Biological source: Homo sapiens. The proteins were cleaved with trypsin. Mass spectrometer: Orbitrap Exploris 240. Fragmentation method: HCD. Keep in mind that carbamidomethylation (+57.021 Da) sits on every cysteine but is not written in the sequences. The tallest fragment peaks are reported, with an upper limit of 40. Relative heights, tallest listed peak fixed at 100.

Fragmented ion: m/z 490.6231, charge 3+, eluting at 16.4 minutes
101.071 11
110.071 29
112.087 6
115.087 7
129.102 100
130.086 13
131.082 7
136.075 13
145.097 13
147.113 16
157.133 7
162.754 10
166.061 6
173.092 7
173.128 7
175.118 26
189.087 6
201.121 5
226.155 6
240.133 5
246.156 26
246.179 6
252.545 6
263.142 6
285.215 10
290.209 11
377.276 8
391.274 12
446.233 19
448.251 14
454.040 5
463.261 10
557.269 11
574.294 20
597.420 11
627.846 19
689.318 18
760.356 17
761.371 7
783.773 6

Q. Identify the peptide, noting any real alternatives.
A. ARKKLLADQAEAR 0.99

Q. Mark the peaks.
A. y1 at 175.118, y2 at 246.156, y4 at 446.233, y5 at 574.294, y6 at 689.318, y7 at 760.356, b5 at 597.420, b7²⁺ at 391.274, y5-NH3 at 557.269, b5-H2O²⁺ at 290.209, imm(Q) at 101.071, imm(R-NH3) at 112.087

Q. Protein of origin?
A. Large ribosomal subunit protein eL19 (RPL19, P84098), residues 150 to 162.

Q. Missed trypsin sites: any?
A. The chain stayed uncut after R2, K3 and K4, which makes 3.

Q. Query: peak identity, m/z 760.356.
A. m/z 760.356 corresponds to y7, i.e. the last 7 residues (ADQAEAR), charge 1+.